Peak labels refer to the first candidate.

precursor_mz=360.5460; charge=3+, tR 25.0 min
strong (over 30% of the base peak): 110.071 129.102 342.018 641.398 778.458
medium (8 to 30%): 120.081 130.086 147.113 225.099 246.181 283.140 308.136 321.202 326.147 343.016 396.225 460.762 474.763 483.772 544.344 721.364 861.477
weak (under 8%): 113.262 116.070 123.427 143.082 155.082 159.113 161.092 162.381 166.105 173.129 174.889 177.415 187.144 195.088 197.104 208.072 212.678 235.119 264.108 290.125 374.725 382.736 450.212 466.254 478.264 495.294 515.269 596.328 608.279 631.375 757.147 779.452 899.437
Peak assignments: y1 (147.113) | y2 (246.181) | y5 (544.344) | y6 (641.398) | y6++ (321.202) | y7 (778.458) | y9++ (483.772) | b7 (721.364) | y1-H2O (129.102) | y1-NH3 (130.086) | y9-H2O++ (474.763) | a2 (187.144) | internal PG (155.082) | internal SH-CO (197.104) | internal SH (225.099) | internal HP (235.119) | internal PGQ (283.140) | internal TSH-H2O (308.136) | internal TSH (326.147) | internal PGQI (396.225) | internal PGQIV (495.294) | imm(H) (110.071)
Plausible peptides:
1. ITSHPGQIVK | 99%
Mods: none
Calculated mass: 1078.6135 Da
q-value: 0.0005
Measured neutral mass: 1078.616 Da
Order taken from the database: T2-S3, G6-Q7

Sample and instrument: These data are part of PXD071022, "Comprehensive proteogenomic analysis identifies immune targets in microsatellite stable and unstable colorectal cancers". Species of origin: Homo sapiens. Frozen tumour tissue was homogenised and lysed in CHAPS. MHC I complexes were immunoprecipitated with W6/32, eluted with acid and peptides desalted on C18 stage tips. Runs used a nanoLC Aurora 25 cm C18 column with a 106 min gradient on an Orbitrap Ascend in DDA mode. Experimental condition: material: primary tumor tissue (colon); clinical group: gastrointestinal stromal tumor; extract: HLA class I peptides (W6/32 immunoprecipitation). Sample preparation did not include digestion with a protease. Instrument of acquisition: Orbitrap Ascend.